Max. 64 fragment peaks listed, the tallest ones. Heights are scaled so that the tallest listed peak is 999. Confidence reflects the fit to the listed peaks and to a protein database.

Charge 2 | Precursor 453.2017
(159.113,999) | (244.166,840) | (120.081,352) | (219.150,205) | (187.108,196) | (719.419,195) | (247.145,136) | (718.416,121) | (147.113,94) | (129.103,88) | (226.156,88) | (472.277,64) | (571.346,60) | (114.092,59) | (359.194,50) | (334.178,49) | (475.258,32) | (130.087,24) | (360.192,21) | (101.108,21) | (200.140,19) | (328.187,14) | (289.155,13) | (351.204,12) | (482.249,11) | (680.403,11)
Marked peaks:
- y1, 147.113
- y3, 351.204
- y4, 482.249
- y1-H2O, 129.103
- y1-NH3, 130.087
- y3-NH3, 334.178
- imm. K, 101.108
- imm. F, 120.081
Best hit: EFM(+15.99)MGFK (0.80); EFMM(+15.99)GFK (0.10)

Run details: Organism(s): Saccharomyces cerevisiae. Conditions of this sample: material: mitochondria; genotype: wild type; method: Orbitrap Exploris 480, DDA positive mode. Cleavage enzyme: trypsin. Fragmentation | HCD.